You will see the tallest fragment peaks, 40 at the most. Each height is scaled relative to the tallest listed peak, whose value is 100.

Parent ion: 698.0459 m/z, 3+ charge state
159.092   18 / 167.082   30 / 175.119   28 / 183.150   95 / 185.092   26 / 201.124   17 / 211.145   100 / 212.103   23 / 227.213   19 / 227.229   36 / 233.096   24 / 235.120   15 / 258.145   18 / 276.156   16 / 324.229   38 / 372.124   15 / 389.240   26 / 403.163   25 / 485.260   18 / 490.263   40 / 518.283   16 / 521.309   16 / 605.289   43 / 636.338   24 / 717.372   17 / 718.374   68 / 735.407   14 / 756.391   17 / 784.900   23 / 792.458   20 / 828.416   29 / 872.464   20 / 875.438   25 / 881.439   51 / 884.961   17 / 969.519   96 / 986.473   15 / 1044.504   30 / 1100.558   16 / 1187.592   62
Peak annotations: 521.309 (y4) | 636.338 (y5) | 735.407 (y6) | 872.464 (y7) | 969.519 (y8) | 485.260 (y8^2) | 1100.558 (y9) | 1187.592 (y10) | 756.391 (y13^2) | 784.900 (y14^2) | 828.416 (y15^2) | 884.961 (y16^2) | 211.145 (b2) | 324.229 (b3) | 792.458 (b8) | 718.374 (y6-17) | 183.150 (a2) | 201.124 (LS internal) | 212.103 (PN internal) | 235.120 (PH internal) | 258.145 (LSG internal)
Best match: IPLLSGPNISMPHVDFNLK
Assignment confidence: very strong
Next best: n/a
Calculated monoisotopic mass: 2091.1187 Da | Precursor error: -1.3 ppm | Cleavages seen: 13 of 18 | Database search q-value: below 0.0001 | Protein's organism: Danio rerio

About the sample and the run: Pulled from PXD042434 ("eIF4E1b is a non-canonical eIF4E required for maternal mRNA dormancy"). The analysed material came from Danio rerio. The digest was prepared with trypsin. The method of fragmentation was HCD.